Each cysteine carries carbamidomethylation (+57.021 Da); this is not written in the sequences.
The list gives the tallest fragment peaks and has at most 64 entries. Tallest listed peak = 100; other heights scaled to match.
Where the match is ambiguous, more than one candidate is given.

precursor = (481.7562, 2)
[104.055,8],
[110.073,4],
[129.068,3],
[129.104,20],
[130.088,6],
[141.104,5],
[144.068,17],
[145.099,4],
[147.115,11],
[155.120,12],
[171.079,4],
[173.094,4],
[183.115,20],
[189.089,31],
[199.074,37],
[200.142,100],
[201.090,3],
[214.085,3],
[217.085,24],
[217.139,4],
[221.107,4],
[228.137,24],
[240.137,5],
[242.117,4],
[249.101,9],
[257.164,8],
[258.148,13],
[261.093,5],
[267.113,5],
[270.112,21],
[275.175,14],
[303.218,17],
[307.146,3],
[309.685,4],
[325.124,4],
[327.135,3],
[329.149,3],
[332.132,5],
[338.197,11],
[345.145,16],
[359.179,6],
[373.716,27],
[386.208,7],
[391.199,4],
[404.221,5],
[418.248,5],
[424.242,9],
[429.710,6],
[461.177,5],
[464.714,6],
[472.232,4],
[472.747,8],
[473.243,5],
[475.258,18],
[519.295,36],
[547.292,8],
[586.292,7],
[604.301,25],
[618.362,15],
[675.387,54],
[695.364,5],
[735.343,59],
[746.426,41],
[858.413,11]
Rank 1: DTAGVTDRK (prob. 99%)
Mods: none
Formula: C38H67N13O16
Error: +15.5 ppm
Explained intensity: 52%
Bonds covered: 8 of 8
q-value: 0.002
Neutral mass: 961.498 Da
Specificity: one end was not made by the enzyme
Marked peaks: 129.068 int AG | 129.104 y1-H2O+ | 130.088 y1-NH3+ | 145.099 int TA-CO | 147.115 y1+ | 173.094 int TA | 189.089 a2+ | 199.074 b2-H2O+ | 217.085 b2+ | 228.137 int AGV | 240.137 int GVT-H2O | 258.148 int GVT | 270.112 b3-H2O+ | 303.218 y2+ | 309.685 y5++ | 327.135 b4-H2O+ | 338.197 y6++ | 345.145 b4+ | 373.716 y7++ | 418.248 y3+ | 424.242 y8++ | 472.747 precursor-H2O++ | 473.243 precursor-NH3++ | 519.295 y4+ | 618.362 y5+ | 675.387 y6+ | 746.426 y7+

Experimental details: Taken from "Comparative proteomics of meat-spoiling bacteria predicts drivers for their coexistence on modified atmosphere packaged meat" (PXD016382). Recorded for this sample: material: bacterial cells; medium: meat simulation medium; time: exponential growth phase. The sample was digested using trypsin. MS2 spectra: HCD, acquired on Q Exactive HF-X.